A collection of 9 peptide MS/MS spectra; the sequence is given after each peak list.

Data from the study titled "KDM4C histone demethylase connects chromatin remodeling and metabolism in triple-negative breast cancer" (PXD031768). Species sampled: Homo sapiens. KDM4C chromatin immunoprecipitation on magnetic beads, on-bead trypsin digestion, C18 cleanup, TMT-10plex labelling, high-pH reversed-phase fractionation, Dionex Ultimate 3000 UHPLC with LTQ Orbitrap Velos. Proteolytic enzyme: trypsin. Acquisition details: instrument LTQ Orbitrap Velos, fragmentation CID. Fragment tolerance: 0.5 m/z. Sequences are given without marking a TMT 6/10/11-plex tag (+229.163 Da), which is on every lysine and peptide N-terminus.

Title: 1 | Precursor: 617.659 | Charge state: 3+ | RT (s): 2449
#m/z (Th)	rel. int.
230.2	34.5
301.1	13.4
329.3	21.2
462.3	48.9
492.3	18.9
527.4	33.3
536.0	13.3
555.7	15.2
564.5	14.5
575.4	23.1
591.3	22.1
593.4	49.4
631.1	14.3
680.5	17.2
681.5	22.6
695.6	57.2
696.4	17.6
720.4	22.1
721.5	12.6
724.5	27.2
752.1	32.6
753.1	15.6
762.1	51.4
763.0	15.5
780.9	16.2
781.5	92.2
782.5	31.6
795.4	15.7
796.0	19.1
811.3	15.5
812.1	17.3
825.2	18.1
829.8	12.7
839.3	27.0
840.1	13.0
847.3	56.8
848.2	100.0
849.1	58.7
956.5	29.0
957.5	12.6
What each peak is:
m/z 462.3: y4
m/z 591.3: y5
m/z 720.4: y6
m/z 536.0: y9^2
m/z 564.5: y10^2
m/z 680.5: y12^2
m/z 762.1: y13^2
m/z 329.3: b1
m/z 492.3: b2
m/z 593.4: b3
m/z 724.5: b4
m/z 781.5: b5
m/z 631.1: b9^2
m/z 695.6: b10^2
m/z 752.1: b11^2
m/z 795.4: b12^2
m/z 839.3: b13^2
m/z 956.5: y8-NH3
m/z 575.4: b3-H2O
m/z 721.5: y6 13C
m/z 782.5: b5 13C
m/z 957.5: y8-NH3 13C
Sequences that fit:
#1 VYTMGPPREELSSR 99%
Molecular formula: C77[13C]4H132N21[15N]O25S
Calculated monoisotopic mass: 1849.9559 Da

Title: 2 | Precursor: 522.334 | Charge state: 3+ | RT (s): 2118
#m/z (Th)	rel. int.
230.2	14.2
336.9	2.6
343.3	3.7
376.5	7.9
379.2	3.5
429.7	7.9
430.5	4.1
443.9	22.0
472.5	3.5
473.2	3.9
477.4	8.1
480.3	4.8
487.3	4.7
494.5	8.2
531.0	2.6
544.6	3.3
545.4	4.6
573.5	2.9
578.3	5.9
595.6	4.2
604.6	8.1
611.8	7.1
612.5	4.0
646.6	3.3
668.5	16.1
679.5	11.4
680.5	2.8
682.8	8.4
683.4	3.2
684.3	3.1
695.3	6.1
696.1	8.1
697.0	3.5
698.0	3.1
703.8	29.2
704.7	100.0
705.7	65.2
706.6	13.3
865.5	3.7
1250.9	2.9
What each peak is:
m/z 376.5: y1
m/z 477.4: y2
m/z 578.3: y3
m/z 429.7: b4^2
m/z 494.5: b5^2
m/z 595.6: b7^2
Sequences that fit:
#1 KGLTETTK 90%
Molecular formula: C61[13C]12H128N13[15N]3O20
Calculated monoisotopic mass: 1563.9804 Da
Species: Homo sapiens

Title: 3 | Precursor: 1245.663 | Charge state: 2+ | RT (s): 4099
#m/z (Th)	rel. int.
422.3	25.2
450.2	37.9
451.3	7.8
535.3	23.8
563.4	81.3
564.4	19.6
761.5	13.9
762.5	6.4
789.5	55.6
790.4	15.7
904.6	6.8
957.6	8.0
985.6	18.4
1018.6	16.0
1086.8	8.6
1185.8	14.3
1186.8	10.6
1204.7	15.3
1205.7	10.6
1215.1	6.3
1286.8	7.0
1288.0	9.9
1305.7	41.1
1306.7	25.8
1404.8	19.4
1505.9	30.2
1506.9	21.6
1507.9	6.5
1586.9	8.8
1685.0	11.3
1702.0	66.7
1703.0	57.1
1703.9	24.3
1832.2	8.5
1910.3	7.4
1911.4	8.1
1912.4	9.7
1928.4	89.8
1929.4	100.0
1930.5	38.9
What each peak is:
m/z 904.6: y9
m/z 1018.6: y10
m/z 1204.7: y11
m/z 1305.7: y12
m/z 1404.8: y13
m/z 1505.9: y14
m/z 1702.0: y16
m/z 450.2: b2
m/z 563.4: b3
m/z 789.5: b5
m/z 985.6: b7
m/z 1086.8: b8
m/z 1185.8: b9
m/z 1286.8: b10
m/z 1586.9: b12
m/z 1832.2: b15
m/z 1685.0: y16-NH3
m/z 422.3: a2
m/z 535.3: a3
m/z 761.5: a5
m/z 957.6: a7
m/z 451.3: b2 13C
m/z 564.4: b3 13C
m/z 790.4: b5 13C
m/z 1186.8: b9 13C
m/z 1205.7: y11 13C
m/z 1306.7: y12 13C
m/z 1506.9: y14 13C
m/z 1703.0: y16 13C
Sequences that fit:
#1 GYLPEPVTVTWNSGTLTNGVR 99%
Molecular formula: C109[13C]4H177N28[15N]O34
Calculated monoisotopic mass: 2489.3117 Da

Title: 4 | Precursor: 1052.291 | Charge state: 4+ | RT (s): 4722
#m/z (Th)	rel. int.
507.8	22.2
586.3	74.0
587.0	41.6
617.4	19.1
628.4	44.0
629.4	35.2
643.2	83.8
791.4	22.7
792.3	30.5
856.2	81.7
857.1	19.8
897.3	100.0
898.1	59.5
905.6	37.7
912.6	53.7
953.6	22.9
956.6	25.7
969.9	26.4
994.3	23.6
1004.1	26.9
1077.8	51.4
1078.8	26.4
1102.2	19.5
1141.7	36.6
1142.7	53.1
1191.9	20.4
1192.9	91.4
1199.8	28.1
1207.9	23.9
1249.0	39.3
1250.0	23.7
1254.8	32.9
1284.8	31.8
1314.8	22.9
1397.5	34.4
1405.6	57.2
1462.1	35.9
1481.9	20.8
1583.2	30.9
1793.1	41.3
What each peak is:
m/z 1141.7: y11
m/z 1254.8: y12
m/z 1481.9: y14
m/z 1793.1: y17
m/z 897.3: y17^2
m/z 953.6: y18^2
m/z 1004.1: y19^2
m/z 1077.8: y20^2
m/z 1249.0: y23^2
m/z 1405.6: y26^2
m/z 1462.1: y27^2
m/z 1583.2: y29^2
m/z 628.4: b4
m/z 905.6: b6
m/z 586.3: b8^2
m/z 1284.8: b9
m/z 643.2: b9^2
m/z 792.3: b12^2
m/z 856.2: b13^2
m/z 912.6: b14^2
m/z 969.9: b15^2
m/z 1207.9: b19^2
m/z 1191.9: b30-H2O^3 or y22^2
Sequences that fit:
#1 GILDYNHEILGQQINDFTLPDVNLIGEHSDAAELGR 90%
Molecular formula: C182[13C]4H290N49[15N]O61
Calculated monoisotopic mass: 4205.1232 Da
Species: Homo sapiens

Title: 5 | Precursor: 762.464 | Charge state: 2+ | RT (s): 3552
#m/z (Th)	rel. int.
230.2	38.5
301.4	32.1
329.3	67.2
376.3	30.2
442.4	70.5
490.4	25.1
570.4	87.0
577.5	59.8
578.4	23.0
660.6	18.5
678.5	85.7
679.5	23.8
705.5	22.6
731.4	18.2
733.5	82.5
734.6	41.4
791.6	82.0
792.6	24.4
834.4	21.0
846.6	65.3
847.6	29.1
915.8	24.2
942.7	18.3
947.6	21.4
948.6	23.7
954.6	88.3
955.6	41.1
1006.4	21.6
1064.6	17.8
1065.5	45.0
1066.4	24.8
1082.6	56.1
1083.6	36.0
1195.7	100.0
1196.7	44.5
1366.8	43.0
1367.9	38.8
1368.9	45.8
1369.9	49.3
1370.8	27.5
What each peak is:
m/z 376.3: y1
m/z 490.4: y2
m/z 577.5: y3
m/z 678.5: y4
m/z 791.6: y5
m/z 954.6: y6
m/z 1082.6: y7
m/z 1195.7: y8
m/z 329.3: b1
m/z 442.4: b2
m/z 570.4: b3
m/z 733.5: b4
m/z 846.6: b5
m/z 947.6: b6
m/z 1064.6: y7-H2O
m/z 301.4: a1
m/z 705.5: a4
m/z 578.4: y3 13C
m/z 679.5: y4 13C
m/z 734.6: b4 13C
m/z 792.6: y5 13C
m/z 847.6: b5 13C
m/z 955.6: y6 13C
m/z 1083.6: y7 13C
m/z 1196.7: y8 13C
Sequences that fit:
#1 VIQYLTSNK 99%
Molecular formula: C64[13C]8H120N14[15N]2O19
Calculated monoisotopic mass: 1522.9125 Da
Species: Homo sapiens

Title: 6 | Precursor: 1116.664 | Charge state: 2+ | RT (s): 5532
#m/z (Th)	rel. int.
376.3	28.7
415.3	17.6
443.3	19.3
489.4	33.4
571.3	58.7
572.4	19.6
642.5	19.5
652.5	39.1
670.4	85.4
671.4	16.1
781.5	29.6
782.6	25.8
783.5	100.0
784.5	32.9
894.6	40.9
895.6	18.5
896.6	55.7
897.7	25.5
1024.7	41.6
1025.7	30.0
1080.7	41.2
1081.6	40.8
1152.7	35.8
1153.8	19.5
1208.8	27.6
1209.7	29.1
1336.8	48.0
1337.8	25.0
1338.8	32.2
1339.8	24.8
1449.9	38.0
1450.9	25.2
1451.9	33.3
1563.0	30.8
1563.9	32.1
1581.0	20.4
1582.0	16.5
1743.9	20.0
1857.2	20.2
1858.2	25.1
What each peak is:
m/z 376.3: y1
m/z 489.4: y2
m/z 652.5: y3
m/z 781.5: y4
m/z 894.6: y5
m/z 1080.7: y6
m/z 1208.8: y7
m/z 1336.8: y8
m/z 1449.9: y9
m/z 1563.0: y10
m/z 443.3: b3
m/z 571.3: b4
m/z 670.4: b5
m/z 783.5: b6
m/z 896.6: b7
m/z 1024.7: b8
m/z 1152.7: b9
m/z 1338.8: b10
m/z 1451.9: b11
m/z 1581.0: b12
m/z 1743.9: b13
m/z 1857.2: b14
m/z 415.3: a3
m/z 642.5: a5
m/z 572.4: b4 13C
m/z 671.4: b5 13C
m/z 784.5: b6 13C
m/z 897.7: b7 13C
m/z 1025.7: b8 13C
m/z 1153.8: b9 13C
m/z 1337.8: y8 13C
m/z 1339.8: b10 13C
m/z 1450.9: y9 13C
m/z 1563.9: y10 13C
m/z 1582.0: b12 13C
m/z 1858.2: b14 13C
Sequences that fit:
#1 GGVQVLLQQWIEYIK 99%
Molecular formula: C100[13C]8H172N22[15N]2O26
Calculated monoisotopic mass: 2231.3084 Da
Species: Homo sapiens

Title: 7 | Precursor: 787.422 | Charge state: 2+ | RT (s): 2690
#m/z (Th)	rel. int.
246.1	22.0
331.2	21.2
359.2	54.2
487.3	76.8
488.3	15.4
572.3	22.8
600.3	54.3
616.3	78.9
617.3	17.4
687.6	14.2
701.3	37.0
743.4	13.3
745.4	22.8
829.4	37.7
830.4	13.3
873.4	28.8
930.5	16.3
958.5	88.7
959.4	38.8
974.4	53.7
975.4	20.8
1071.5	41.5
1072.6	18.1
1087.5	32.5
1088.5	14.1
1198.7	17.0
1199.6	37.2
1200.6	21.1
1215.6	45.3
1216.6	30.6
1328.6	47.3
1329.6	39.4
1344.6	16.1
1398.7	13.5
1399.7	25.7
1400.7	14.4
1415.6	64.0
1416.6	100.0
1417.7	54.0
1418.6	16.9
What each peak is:
m/z 246.1: y2
m/z 616.3: y5
m/z 745.4: y6
m/z 873.4: y7
m/z 974.4: y8
m/z 1087.5: y9
m/z 1215.6: y10
m/z 359.2: b1
m/z 487.3: b2
m/z 600.3: b3
m/z 701.3: b4
m/z 829.4: b5
m/z 958.5: b6
m/z 1071.5: b7
m/z 1199.6: b8
m/z 1328.6: b9
m/z 1399.7: b10
m/z 331.2: a1
m/z 572.3: a3
m/z 930.5: a6
m/z 488.3: b2 13C
m/z 617.3: y5 13C
m/z 830.4: b5 13C
m/z 959.4: b6 13C
m/z 975.4: y8 13C
m/z 1072.6: b7 13C
m/z 1088.5: y9 13C
m/z 1200.6: b8 13C
m/z 1216.6: y10 13C
m/z 1329.6: b9 13C
m/z 1400.7: b10 13C
Sequences that fit:
#1 EQLTQELQEAR 99%
Molecular formula: C63[13C]4H113N18[15N]O24
Calculated monoisotopic mass: 1572.8310 Da
Species: Homo sapiens

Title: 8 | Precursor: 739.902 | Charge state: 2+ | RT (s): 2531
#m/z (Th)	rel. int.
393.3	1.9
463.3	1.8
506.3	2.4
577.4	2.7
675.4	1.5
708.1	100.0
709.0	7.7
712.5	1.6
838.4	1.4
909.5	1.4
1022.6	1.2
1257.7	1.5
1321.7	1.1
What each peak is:
m/z 463.3: y2
m/z 393.3: b1
m/z 506.3: b2
m/z 577.4: b3
Sequences that fit:
#1 YLAYM[Oxidation]ESK 90%
Molecular formula: C62[13C]8H109N11[15N]2O19S
Calculated monoisotopic mass: 1477.7892 Da
Species: Homo sapiens

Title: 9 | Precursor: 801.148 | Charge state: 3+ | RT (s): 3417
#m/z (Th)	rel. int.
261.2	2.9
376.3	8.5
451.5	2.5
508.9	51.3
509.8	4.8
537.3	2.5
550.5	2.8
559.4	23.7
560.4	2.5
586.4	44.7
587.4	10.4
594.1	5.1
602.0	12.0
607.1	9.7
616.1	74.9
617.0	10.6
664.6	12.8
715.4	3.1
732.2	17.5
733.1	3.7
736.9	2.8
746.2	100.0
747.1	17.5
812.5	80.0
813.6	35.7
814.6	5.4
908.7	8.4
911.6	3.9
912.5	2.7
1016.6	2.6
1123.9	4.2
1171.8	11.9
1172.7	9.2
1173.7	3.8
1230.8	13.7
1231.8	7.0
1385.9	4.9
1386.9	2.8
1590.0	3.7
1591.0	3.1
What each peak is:
m/z 376.3: y1
m/z 586.4: y3
m/z 715.4: y4
m/z 812.5: y5
m/z 911.6: y6
m/z 1171.8: y8
m/z 1385.9: y10
m/z 451.5: b4^2
m/z 1016.6: b5
m/z 508.9: b5^2
m/z 559.4: b6^2
m/z 1230.8: b7
m/z 616.1: b7^2
m/z 664.6: b8^2
m/z 746.2: b9^2
m/z 1590.0: b10
m/z 908.7: b12^2
m/z 607.1: b7-H2O^2
m/z 587.4: y3 13C
m/z 813.6: y5 13C
m/z 912.5: y6 13C
m/z 1172.7: y8 13C
m/z 1231.8: b7 13C
m/z 1386.9: y10 13C
m/z 1591.0: b10 13C
Sequences that fit:
#1 SQKVDTLPYVPEPIK 99%
Molecular formula: C103[13C]12H188N21[15N]3O30
Calculated monoisotopic mass: 2400.4237 Da
Species: Homo sapiens